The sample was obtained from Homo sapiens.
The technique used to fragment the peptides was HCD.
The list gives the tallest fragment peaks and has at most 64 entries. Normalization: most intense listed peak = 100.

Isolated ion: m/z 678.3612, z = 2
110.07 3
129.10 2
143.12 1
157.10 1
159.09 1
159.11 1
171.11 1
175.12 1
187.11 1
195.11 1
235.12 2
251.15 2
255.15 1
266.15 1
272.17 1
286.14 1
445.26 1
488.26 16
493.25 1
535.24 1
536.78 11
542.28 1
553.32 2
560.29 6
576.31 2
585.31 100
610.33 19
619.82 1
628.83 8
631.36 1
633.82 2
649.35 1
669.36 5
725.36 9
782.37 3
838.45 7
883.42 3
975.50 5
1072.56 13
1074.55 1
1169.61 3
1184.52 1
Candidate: VSPPHLDGPPSPR
Posterior probability: 0.99
Mods: none; Calculated mass: 1354.6993 Da; Explained intensity: 90%; Neutral mass: 1354.708 Da
Labelled peaks:
110.07 3 imm H
129.10 2 n/a
143.12 1 n/a
157.10 1 n/a
159.09 1 n/a
159.11 1 a_2+
171.11 1 n/a
175.12 1 y_1+
187.11 1 b_2+
195.11 1 int PP
235.12 2 int PH
251.15 2 int HL
255.15 1 y_2-NH3+
266.15 1 b_3-H2O+
272.17 1 y_2+
286.14 1 int LDG
445.26 1 n/a
488.26 16 y_9++
493.25 1 n/a
535.24 1 n/a
536.78 11 y_10++
542.28 1 n/a
553.32 2 n/a
560.29 6 int PPHLD
576.31 2 y_11-H2O++
585.31 100 y_11++
610.33 19 y_6+
619.82 1 y_12-H2O++
628.83 8 y_12++
631.36 1 b_6+
633.82 2 n/a
649.35 1 n/a
669.36 5 precursor-H2O++
725.36 9 y_7+
782.37 3 n/a
838.45 7 y_8+
883.42 3 n/a
975.50 5 y_9+
1072.56 13 y_10+
1074.55 1 n/a
1169.61 3 y_11+
1184.52 1 n/a